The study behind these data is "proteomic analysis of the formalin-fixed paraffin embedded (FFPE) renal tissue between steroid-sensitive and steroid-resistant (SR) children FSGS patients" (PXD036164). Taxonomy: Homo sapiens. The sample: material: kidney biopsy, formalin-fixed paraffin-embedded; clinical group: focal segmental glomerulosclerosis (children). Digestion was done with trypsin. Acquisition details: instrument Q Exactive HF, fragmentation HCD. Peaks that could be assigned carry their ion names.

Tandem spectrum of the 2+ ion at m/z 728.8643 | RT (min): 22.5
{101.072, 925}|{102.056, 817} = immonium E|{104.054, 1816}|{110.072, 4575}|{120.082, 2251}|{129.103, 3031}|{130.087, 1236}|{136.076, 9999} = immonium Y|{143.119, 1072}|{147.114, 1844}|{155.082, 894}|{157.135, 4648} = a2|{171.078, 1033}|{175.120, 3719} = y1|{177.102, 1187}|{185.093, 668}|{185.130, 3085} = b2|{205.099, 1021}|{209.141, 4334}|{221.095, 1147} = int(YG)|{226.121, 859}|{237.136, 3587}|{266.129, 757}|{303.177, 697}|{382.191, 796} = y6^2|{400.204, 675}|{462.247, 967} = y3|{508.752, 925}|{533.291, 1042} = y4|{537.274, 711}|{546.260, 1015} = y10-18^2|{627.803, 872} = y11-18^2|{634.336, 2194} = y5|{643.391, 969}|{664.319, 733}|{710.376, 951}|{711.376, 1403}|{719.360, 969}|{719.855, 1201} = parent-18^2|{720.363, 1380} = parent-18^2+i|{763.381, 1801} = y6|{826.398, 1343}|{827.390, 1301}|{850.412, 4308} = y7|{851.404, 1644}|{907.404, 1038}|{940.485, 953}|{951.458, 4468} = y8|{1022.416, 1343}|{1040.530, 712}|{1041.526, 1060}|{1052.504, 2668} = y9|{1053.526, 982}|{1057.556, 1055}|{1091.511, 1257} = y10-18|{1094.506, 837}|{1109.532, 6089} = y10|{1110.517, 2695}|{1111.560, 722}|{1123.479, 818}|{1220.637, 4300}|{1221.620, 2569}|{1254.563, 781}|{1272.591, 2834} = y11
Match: ALYGTTSETATWR
Estimated probability: 99%
Mods: none; Explained intensity: 47%; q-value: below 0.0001; Protein match: Neprilysin (MME, P08473); Protein's organism: Homo sapiens; Precursor neutral mass: 1455.714 Da; Residues whose order the peaks leave open: A1-L2, T11-W12
Further peaks fit a co-eluting peptide: AGAGSATLSMAYAGAR, 2+, precursor 727.86. Ions: 303.177 y3, 826.398 y8, 1040.530 y10, 1111.560 y11